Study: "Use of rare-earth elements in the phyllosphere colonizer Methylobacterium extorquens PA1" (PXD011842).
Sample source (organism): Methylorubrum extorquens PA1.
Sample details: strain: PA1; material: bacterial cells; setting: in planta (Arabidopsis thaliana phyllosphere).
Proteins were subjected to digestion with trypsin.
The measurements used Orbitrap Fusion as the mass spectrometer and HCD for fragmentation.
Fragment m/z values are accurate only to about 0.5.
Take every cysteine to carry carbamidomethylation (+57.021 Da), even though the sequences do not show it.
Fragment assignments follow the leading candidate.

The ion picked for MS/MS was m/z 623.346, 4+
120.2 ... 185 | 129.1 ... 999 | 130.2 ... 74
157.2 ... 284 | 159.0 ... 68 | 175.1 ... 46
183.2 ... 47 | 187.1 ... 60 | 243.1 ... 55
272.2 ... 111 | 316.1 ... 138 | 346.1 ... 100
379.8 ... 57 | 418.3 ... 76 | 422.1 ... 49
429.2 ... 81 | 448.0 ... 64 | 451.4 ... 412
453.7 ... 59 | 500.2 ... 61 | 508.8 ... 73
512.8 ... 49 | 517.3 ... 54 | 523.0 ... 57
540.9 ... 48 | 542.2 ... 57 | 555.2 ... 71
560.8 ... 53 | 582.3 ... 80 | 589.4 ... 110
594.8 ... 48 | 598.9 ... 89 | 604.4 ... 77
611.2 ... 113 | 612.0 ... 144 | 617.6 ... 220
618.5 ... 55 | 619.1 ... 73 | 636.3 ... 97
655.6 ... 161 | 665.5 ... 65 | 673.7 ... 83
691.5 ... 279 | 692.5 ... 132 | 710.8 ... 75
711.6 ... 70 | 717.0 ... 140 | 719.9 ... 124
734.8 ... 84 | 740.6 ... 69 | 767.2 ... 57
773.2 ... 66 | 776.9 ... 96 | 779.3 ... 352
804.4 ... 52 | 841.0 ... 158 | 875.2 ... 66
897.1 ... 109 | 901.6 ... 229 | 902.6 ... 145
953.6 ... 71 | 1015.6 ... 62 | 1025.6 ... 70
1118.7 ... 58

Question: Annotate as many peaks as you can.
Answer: imm F 120.2; a2 129.1; b2 157.2; y1 175.1; b3 272.2; y3 418.3; y8++ 451.4; y4 517.3; y5 604.4; y16+++ 636.3; y11++ 655.6; y6 691.5; y6 isotope 692.5; y18+++ 717.0; y12++ 719.9; y13++ 776.9; y7 804.4; y14++ 841.0; y15++ 897.1; y8 901.6; y8 isotope 902.6; y16++ 953.6; y9 1015.6

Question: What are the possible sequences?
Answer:
1. GVDAEILLKLEFFNPISSVKDR	99%